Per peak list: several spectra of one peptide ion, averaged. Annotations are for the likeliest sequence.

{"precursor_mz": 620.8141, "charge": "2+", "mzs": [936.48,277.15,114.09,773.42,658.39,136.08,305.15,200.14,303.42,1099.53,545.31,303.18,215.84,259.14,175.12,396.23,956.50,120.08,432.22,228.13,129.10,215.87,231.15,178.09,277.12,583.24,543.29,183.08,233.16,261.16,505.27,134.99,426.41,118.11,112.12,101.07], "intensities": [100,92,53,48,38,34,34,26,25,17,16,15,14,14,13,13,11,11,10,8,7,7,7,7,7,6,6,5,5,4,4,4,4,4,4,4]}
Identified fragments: y7 = 936.48, a2 = 277.15, a1 = 114.09, y6 = 773.42, y5 = 658.39, Imm-Y = 136.08, b2 = 305.15, y8 = 1099.53, y4 = 545.31, y2 = 303.18, y1 = 175.12, y3 = 432.22, b4 = 583.24, int(YDLL) = 505.27, Imm-Q = 101.07
Top hit: [+42.0106]-VYYDLLEQR 99%
Modified residues: acetylation on the N-terminus
Formula: C57H85N13O18
Protein match: 2-oxoglutarate dehydrogenase E1 component (sucA, P0AFG3)
Location: 824-832
Organism: Escherichia coli

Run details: Biological source: Escherichia coli. The data were collected using HCD fragmentation.